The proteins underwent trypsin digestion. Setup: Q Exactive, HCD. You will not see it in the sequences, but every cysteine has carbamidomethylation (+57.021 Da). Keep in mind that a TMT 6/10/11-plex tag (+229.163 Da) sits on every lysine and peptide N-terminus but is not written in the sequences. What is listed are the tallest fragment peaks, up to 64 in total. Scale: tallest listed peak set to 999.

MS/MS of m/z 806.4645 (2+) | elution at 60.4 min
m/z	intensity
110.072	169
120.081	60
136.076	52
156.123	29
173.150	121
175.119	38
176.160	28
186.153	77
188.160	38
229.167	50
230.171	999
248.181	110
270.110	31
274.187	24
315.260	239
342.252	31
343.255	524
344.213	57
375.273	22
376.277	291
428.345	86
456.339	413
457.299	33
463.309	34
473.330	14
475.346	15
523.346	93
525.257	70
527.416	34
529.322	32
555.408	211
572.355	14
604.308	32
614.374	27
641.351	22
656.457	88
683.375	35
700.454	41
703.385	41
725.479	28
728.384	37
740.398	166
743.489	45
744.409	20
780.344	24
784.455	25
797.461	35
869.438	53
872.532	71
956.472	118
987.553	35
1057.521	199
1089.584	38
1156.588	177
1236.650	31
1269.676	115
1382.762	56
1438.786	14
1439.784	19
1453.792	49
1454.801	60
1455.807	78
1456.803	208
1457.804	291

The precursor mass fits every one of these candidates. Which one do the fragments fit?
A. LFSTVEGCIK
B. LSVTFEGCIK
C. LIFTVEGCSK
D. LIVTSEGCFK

Option D. Matches among the b and y ions: 4 for A, 4 for B, 7 for C and 17 for D.

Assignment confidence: secure, 99%
Peak annotations: 376.277 is y1; 523.346 is y2; 683.375 is y3; 740.398 is y4; 869.438 is y5; 956.472 is y6; 1057.521 is y7; 1156.588 is y8; 1269.676 is y9; 343.255 is b1; 456.339 is b2; 555.408 is b3; 656.457 is b4; 743.489 is b5; 872.532 is b6; 1089.584 is b8; 1236.650 is b9; 725.479 is b5-H2O; 315.260 is a1; 428.345 is a2; 527.416 is a3; 797.461 is precursor-H2O++; 120.081 is imm(F); 230.171 is whole tag